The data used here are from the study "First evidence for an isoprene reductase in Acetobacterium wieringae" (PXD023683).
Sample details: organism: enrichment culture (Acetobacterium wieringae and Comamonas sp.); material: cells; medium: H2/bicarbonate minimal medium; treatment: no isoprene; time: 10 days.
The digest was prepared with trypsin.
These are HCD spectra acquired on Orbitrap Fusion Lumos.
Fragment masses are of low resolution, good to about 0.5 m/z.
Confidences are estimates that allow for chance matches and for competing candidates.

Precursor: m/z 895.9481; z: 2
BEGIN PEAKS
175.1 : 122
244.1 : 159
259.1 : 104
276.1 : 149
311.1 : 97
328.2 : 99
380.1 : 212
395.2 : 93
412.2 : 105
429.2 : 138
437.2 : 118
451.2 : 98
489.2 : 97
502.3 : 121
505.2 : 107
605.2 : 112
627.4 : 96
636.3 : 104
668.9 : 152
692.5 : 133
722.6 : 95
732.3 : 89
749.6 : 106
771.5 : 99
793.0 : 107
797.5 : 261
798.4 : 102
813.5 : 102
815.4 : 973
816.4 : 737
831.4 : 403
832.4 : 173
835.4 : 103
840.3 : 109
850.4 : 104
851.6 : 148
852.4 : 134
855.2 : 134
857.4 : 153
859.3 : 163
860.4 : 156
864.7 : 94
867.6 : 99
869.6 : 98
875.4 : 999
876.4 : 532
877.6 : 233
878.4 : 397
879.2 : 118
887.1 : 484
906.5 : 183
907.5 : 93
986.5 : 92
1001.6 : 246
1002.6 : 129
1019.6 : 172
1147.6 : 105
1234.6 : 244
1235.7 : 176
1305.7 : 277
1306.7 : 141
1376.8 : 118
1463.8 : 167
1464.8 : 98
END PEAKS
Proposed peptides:
#1 QAQSAASQLTLSEAETR (0.99)
Chemical formula: C72H123N23O30 | Intensity explained: 30% | Cleavages seen: 12 of 16 | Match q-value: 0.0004 | Precursor neutral mass: 1789.882 Da | Residues the ladder does not order: Q1-Q3, E13-E15
Marked peaks:
175.1  y(1)+
259.1  y(2)-NH3+
276.1  y(2)+
311.1  b(3)-NH3+
328.2  b(3)+
605.2  y(5)+
627.4  b(7)-NH3+
692.5  y(6)+
867.6  b(9)-H2O+
887.1  parent-H2O++
906.5  y(8)+
907.5  y(8)+ isotope
986.5  b(10)+
1001.6  y(9)-H2O+
1019.6  y(9)+
1147.6  y(10)+
1234.6  y(11)+
1235.7  y(11)+ isotope
1305.7  y(12)+
1306.7  y(12)+ isotope
1376.8  y(13)+
1463.8  y(14)+
1464.8  y(14)+ isotope